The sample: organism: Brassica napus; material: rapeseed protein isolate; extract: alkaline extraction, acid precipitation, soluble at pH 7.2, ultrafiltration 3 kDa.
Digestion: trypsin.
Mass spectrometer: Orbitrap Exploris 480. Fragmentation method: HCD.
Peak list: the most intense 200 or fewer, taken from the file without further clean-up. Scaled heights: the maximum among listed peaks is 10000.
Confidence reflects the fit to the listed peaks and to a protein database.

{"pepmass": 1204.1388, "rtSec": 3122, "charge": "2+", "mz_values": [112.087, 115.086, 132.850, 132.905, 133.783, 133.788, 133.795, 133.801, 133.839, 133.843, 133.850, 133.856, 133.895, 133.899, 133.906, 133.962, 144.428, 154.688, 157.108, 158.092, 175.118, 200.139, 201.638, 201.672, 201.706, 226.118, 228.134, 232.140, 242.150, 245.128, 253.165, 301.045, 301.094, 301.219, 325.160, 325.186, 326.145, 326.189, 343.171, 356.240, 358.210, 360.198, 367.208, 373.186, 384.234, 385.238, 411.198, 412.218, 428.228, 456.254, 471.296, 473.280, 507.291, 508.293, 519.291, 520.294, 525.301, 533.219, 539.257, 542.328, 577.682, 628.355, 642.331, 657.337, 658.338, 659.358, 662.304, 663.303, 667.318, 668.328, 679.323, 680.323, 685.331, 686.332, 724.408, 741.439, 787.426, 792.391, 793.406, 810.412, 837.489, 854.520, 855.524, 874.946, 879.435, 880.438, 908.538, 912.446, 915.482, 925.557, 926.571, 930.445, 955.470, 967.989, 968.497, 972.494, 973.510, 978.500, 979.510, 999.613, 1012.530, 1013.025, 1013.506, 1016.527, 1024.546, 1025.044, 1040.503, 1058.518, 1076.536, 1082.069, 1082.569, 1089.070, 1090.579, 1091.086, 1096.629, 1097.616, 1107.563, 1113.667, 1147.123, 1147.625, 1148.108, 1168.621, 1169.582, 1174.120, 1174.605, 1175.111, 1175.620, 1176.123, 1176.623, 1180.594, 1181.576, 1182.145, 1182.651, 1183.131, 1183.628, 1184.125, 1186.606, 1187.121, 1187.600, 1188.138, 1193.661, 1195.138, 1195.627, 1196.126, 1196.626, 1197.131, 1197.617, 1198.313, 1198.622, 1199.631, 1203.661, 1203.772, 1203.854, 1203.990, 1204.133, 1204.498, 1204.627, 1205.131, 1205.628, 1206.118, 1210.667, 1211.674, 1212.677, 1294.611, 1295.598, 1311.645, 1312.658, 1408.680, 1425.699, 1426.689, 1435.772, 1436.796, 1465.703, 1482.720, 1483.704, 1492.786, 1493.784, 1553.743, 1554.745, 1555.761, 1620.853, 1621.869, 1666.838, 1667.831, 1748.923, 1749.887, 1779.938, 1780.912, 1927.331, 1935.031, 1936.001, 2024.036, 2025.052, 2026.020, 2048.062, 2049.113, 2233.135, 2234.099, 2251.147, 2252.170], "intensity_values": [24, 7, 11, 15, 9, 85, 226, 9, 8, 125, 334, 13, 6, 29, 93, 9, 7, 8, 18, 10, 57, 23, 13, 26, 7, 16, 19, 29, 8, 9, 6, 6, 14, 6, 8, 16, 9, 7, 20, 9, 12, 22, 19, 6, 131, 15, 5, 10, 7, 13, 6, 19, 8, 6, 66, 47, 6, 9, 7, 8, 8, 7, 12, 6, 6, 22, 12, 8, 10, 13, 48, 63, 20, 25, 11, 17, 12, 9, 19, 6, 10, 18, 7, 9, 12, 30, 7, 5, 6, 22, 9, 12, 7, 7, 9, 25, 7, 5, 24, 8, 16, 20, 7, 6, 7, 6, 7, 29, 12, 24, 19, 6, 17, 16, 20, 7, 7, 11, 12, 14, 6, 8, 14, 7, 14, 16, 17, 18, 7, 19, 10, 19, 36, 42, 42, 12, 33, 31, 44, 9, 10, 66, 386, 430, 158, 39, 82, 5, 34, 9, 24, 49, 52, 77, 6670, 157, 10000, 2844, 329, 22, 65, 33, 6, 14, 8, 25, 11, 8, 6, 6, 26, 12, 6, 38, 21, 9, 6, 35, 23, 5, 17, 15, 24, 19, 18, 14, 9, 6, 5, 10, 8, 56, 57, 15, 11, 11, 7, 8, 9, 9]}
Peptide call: NLRPFLLAGNNPQGQQWLQGR, probability 0.50 or NLRPFLIAGNNPQGQQWLQGR, probability 0.50
These differ only by I and L, which have the same mass.
Assignments (first sequence): 175.12: y(1); 232.14: y(2); 360.20: y(3); 473.28: y(4); 659.36: y(5); 787.43: y(6); 915.48: y(7); 972.49: y(8); 1311.65: y(11); 1425.70: y(12); 1482.72: y(13); 1553.74: y(14); 1666.84: y(15); 1779.94: y(16); 2024.04: y(18); 1012.53: y(18)++; 1090.58: y(19)++; 1147.12: y(20)++; 228.13: b(2); 384.23: b(3); 628.36: b(5); 741.44: b(6); 854.52: b(7); 925.56: b(8); 1096.63: b(10); 1210.67: b(11); 1435.77: b(13); 1492.79: b(14); 1620.85: b(15); 1748.92: b(16); 874.95: b(16)++; 1935.03: b(17); 967.99: b(17)++; 2048.06: b(18); 1024.55: b(18)++; 2233.14: b(20); 157.11: y(1)-H2O; 158.09: y(1)-NH3; 343.17: y(3)-NH3; 456.25: y(4)-NH3; 642.33: y(5)-NH3; 955.47: y(8)-NH3; 1180.59: y(10)-NH3; 1294.61: y(11)-NH3; 1408.68: y(12)-NH3; 1465.70: y(13)-NH3; 1082.07: y(19)-NH3++; 367.21: b(3)-NH3; 724.41: b(6)-NH3; 837.49: b(7)-NH3; 908.54: b(8)-NH3; 1193.66: b(11)-NH3; 200.14: a(2); 356.24: a(3); 1195.14: precursor-H2O++; 1195.63: precursor-NH3++; 1204.13: precursor++; 226.12: PQ internal; 242.15: LQ internal; 245.13: PF internal; 326.15: NNP internal; 358.21: PFL internal; 411.20: PQGQ internal; 428.23: QWL internal; 471.30: PFLL internal; 539.26: PQGQQ internal; 112.09: imm R-NH3; 385.24: b(3) M+1; 855.52: b(7) M+1; 968.50: b(17)++ M+1; 1013.03: y(18)++ M+1; 1025.04: b(18)++ M+1; 1082.57: y(19)-NH3++ M+1; 1091.09: y(19)++ M+1; 1147.63: y(20)++ M+1; 1196.13: precursor-NH3++ M+1; 1196.63: precursor-NH3++ M+2; 1197.13: precursor-NH3++ M+3; 1204.63: precursor++ M+1; 1205.13: precursor++ M+2; 1205.63: precursor++ M+3; 1211.67: b(11) M+1; 1212.68: b(11) M+2; 1312.66: y(11) M+1; 1493.78: b(14) M+1; 1554.75: y(14) M+1; 1555.76: y(14) M+2; 1621.87: b(15) M+1; 1667.83: y(15) M+1; 2025.05: y(18) M+1